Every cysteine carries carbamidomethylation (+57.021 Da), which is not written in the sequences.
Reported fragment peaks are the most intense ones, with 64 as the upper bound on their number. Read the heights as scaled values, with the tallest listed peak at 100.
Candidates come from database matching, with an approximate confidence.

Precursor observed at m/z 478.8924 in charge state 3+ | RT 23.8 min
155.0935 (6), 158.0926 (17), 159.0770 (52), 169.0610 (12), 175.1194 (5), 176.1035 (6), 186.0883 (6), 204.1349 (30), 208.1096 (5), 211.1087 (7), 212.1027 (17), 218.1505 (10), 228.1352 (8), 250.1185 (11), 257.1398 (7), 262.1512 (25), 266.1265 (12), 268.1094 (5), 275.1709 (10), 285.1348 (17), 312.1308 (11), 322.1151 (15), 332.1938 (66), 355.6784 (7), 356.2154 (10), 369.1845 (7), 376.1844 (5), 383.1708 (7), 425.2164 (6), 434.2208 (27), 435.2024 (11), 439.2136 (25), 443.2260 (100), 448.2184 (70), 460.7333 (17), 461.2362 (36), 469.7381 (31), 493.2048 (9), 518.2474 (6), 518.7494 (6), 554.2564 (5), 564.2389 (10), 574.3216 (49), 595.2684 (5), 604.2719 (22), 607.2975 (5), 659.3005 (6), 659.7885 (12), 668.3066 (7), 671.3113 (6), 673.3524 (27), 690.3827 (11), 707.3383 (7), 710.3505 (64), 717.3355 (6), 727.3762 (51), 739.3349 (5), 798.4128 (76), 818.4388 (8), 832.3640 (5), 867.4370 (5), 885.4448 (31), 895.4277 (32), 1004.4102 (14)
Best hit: VQGDDGRPAYGDGK, 0.90
Modifications: none
Formula: C59H91N19O23
Mass error: +1.3 ppm
Cleavages seen: 7 of 13
Measured neutral mass: 1433.655 Da
Specificity: one end was not made by the enzyme
Fragment matches:
- 204.1349: y2
- 211.1087: b2-NH3
- 228.1352: b2
- 376.1844: y4
- 460.7333: y9++
- 518.2474: y10++
- 518.7494: y10++ isotope
- 595.2684: y12-H2O++
- 604.2719: y12++
- 659.3005: y13-H2O++
- 659.7885: y13-NH3++
- 668.3066: y13++
- 707.3383: y7

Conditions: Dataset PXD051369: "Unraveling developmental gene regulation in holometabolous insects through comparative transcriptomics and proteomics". Taxon: Bombyx mori. Sample details: material: whole animal; time: pupa, day 3 post-pupation; stage: pupa. Proteins were subjected to digestion with trypsin. The instrument in this experiment was Orbitrap Exploris 480; ions were fragmented by HCD.